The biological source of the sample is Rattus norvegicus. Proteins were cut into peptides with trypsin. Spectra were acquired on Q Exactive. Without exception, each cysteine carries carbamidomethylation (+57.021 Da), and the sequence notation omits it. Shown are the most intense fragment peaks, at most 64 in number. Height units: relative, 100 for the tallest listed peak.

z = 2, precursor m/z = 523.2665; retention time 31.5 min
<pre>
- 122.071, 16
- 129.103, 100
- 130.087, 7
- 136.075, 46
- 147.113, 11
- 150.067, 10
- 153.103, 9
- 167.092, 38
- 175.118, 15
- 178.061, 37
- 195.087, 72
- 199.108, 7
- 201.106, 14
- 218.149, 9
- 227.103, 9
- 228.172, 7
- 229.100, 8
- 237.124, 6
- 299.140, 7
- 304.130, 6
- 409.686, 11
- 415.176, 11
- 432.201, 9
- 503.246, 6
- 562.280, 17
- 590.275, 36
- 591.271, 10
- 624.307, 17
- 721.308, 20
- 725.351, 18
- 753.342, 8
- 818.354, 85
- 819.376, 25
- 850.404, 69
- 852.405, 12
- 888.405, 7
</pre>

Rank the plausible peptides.
- VKPMSAPCR - high

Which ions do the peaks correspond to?
175.118 [y1], 228.172 [b2], 409.686 [y7++], 415.176 [y3-NH3], 432.201 [y3], 503.246 [y4], 590.275 [y5], 721.308 [y6], 818.354 [y7]

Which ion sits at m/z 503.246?
At m/z 503.246 the ion is y4, which denotes the last 4 residues (APCR), charge 1+.

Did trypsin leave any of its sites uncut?
None.